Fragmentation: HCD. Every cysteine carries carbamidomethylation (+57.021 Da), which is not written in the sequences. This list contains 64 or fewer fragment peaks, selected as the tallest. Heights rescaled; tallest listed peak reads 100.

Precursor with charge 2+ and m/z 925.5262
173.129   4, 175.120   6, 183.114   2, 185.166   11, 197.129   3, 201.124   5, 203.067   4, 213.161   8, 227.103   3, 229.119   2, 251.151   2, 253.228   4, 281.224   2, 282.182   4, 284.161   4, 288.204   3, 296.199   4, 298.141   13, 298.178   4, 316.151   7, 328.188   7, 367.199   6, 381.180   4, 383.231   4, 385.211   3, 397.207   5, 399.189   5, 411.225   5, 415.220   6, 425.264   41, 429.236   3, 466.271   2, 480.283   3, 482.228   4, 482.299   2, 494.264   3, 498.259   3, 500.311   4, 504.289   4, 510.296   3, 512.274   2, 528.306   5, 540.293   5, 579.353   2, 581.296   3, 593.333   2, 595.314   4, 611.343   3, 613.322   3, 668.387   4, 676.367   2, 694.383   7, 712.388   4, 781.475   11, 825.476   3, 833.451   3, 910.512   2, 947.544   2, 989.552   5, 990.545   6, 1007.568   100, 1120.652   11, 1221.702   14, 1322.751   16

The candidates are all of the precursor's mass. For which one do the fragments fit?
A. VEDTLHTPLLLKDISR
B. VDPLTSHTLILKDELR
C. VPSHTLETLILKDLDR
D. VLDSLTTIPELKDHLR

Candidate D. Matched b and y fragment ions: 2 for A, 4 for B, 3 for C and 16 for D.

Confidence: 99%
Identified fragments: 175.120 = y1; 288.204 = y2; 425.264 = y3; 540.293 = y4; 668.387 = y5; 781.475 = y6; 910.512 = y7; 1007.568 = y8; 504.289 = y8 2+; 1120.652 = y9; 1221.702 = y10; 1322.751 = y11; 213.161 = b2; 328.188 = b3; 415.220 = b4; 528.306 = b5; 989.552 = y8-H2O; 990.545 = y8-NH3; 397.207 = b4-H2O; 510.296 = b5-H2O; 712.388 = b7-H2O; 825.476 = b8-H2O; 185.166 = a2; 500.311 = a5; 173.129 = int SL-CO; 183.114 = int SL-H2O; 201.124 = int SL; 203.067 = int DS; 227.103 = int PE; 229.119 = int LD; 251.151 = int HL; 298.141 = int LDS-H2O; 316.151 = int LDS; 429.236 = int LDSL